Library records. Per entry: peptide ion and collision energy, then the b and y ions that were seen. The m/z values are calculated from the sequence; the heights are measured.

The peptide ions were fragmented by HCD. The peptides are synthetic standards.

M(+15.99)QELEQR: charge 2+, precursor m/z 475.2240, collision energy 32
175.119: 29 y1
273.156: 2 y4++
276.101: 24 b2
303.178: 67 y2
405.144: 16 b3
432.220: 50 y3
518.228: 2 b4
545.304: 95 y4
674.347: 100 y5
802.405: 22 y6

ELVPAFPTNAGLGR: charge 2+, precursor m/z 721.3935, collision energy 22
243.134: 15 b2
342.202: 9 b3
466.751: 2 y9++
550.796: 100 y11++
600.330: 10 y12++
657.361: 4 b6
785.426: 15 y8
932.495: 4 y9
1003.532: 1 y10
1100.585: 26 y11

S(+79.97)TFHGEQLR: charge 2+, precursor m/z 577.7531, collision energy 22
175.119: 18 y1
288.203: 4 y2
370.196: 100 y6++
416.122: 8 b3
416.262: 13 y3
443.730: 41 y7++
494.254: 47 y8++
545.304: 7 y4
553.181: 36 b4
602.326: 93 y5
739.245: 7 b6
739.385: 72 y6
867.303: 4 b7
886.453: 4 y7
980.387: 13 b8

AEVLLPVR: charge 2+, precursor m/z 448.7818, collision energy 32
175.119: 33 y1
201.087: 91 b2
300.155: 33 b3
371.240: 75 y3
413.239: 5 b4
484.324: 81 y4
597.408: 100 y5
696.477: 87 y6
825.519: 4 y7

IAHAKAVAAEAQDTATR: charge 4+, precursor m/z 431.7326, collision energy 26
175.119: 46 y1
185.128: 6 b2
224.629: 6 y4++
276.167: 52 y2
282.143: 1 y5++
296.682: 2 b6++
322.187: 26 b3
345.198: 2 b11+++
346.216: 6 b7++
347.204: 100 y3
381.735: 13 b8++
393.224: 14 b4
417.253: 25 b9++
448.251: 82 y4
481.775: 34 b10++
517.293: 21 b11++
521.319: 6 b5
563.278: 86 y5
581.322: 2 b12++
592.357: 18 b6
638.836: 2 b13++
762.462: 16 b8
833.499: 17 b9
962.542: 13 b10
1033.579: 5 b11